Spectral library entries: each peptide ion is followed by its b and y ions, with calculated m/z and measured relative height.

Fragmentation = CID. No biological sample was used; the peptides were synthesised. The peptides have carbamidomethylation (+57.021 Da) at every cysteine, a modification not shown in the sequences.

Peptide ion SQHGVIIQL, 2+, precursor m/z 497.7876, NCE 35
260.160 180 y2
353.157 20 b3
368.211 70 b7^2
373.245 150 y3
410.178 50 b4
432.240 999 b8^2
486.329 80 y4
509.247 140 b5
622.331 290 b6
735.415 450 b7
863.473 120 b8

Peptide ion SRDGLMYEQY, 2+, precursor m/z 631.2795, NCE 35
182.081 70 y1
244.140 40 b2
265.140 20 b5^2
310.140 200 y2
359.167 20 b3
412.192 40 b7^2
416.189 30 b4
439.182 150 y3
476.713 250 b8^2
529.273 340 b5
540.743 999 b9^2
602.246 350 y4
660.313 849 b6
733.286 150 y5
823.377 809 b7
846.370 20 y6
903.392 10 y7
952.419 669 b8
1018.419 50 y8
1080.478 340 b9

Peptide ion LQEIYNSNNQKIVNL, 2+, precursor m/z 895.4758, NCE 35
345.213 130 y3
371.193 250 b3
458.297 60 y4
484.277 190 b4
572.309 50 y10^2
586.392 200 y5
647.340 150 b5
653.841 10 y11^2
666.831 80 b11^2
710.383 130 y12^2
714.451 270 y6
723.373 529 b12^2
761.383 150 b6
772.907 999 b13^2
774.904 80 y13^2
828.494 180 y7
829.928 490 b14^2
838.934 60 y14^2
848.415 60 b7
942.537 120 y8
962.458 150 b8
1029.569 280 y9
1076.501 90 b9
1143.612 380 y10
1204.559 280 b10
1306.675 410 y11
1332.654 250 b11
1419.759 130 y12
1445.738 529 b12
1544.807 619 b13
1548.802 120 y13

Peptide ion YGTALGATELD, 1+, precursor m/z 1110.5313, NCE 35
506.261 22 b5
563.282 67 b6
605.278 200 y6
634.320 155 b7
718.362 400 y7
735.367 178 b8
789.399 133 y8
864.410 755 b9
890.447 155 y9
947.468 44 y10
977.494 999 b10

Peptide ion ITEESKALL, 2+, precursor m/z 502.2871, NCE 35
215.139 370 b2
245.186 70 y2
316.223 20 y3
344.182 30 b3
380.198 30 b7^2
395.221 70 y7^2
436.740 460 b8^2
444.318 90 y4
445.745 190 y8^2
473.224 200 b4
531.350 210 y5
560.256 50 b5
660.393 260 y6
688.351 70 b6
759.388 280 b7
789.435 999 y7
872.472 649 b8
890.483 180 y8

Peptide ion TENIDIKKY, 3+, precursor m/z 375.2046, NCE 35
182.081 30 y1
231.098 100 b2
276.181 999 y4^2
310.176 20 y2
333.695 20 y5^2
345.140 20 b3
390.237 30 y6^2
438.271 30 y3
447.258 519 y7^2
458.225 20 b4
471.766 30 b8^2
511.779 310 y8^2
551.355 10 y4
573.251 170 b5
666.382 30 y5

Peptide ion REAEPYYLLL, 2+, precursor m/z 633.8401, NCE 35
245.186 40 y2
358.270 10 y3
486.231 30 b4
511.751 380 b8^2
568.293 999 b9^2
746.347 20 b6
781.449 20 y6
909.410 60 b7
910.492 20 y7
1022.494 180 b8
1135.578 10 b9

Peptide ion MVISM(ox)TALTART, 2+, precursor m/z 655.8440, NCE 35
231.116 87 b2
276.167 125 y2
344.200 50 b3
347.204 125 y3
431.232 37 b4
440.731 12 y8^2
448.251 337 y4
484.247 25 y9^2
540.790 212 y10^2
561.336 212 y5
578.268 125 b5
590.324 37 y11^2
596.315 999 b11^2
632.373 112 y6
679.315 25 b6
733.420 150 y7
750.352 87 b7
863.437 175 b8
880.456 75 y8
964.484 100 b9
967.488 300 y9
1035.521 75 b10
1080.572 200 y10
1191.622 37 b11

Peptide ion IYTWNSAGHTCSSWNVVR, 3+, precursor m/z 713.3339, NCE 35
277.155 50 b2
378.202 30 b3
487.299 20 y4
554.764 20 y9^2
623.293 20 y10^2
646.280 20 b11^2
651.804 60 y11^2
673.378 20 y5
678.325 20 b5
687.323 40 y12^2
730.839 90 y13^2
760.410 10 y6
787.860 220 y14^2
847.442 30 y7
880.900 250 y15^2
931.424 999 y16^2
932.907 150 b16^2
1007.473 20 y8
1012.955 90 y17^2

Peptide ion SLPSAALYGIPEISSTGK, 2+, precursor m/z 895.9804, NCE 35
392.214 10 y4
479.246 60 y5
527.282 20 b6
592.330 30 y6
640.366 80 b7
795.922 879 y16^2
803.430 180 b8
818.425 999 y8
860.451 110 b9
931.509 170 y9
973.535 330 b10
988.531 669 y10
1151.594 380 y11
1199.631 30 b12
1264.678 130 y12
1312.715 70 b13
1335.715 100 y13
1399.747 20 b14
1406.753 20 y14
1486.779 10 b15
1587.826 30 b16

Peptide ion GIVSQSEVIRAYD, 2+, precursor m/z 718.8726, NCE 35
270.181 33 b3
297.108 87 y2
357.213 22 b4
368.145 54 y3
368.703 22 y6^2
485.272 43 b5
524.246 543 y4
535.304 185 b10^2
570.822 630 b11^2
572.304 33 b6
584.286 33 y10^2
633.820 130 y11^2
637.330 228 y5
652.354 999 b12^2
690.362 43 y12^2
701.346 195 b7
736.399 87 y6
800.415 119 b8
865.441 76 y7
913.499 337 b9
952.473 141 y8
1069.600 239 b10
1080.532 33 y9
1140.637 434 b11
1167.564 109 y10
1266.632 11 y11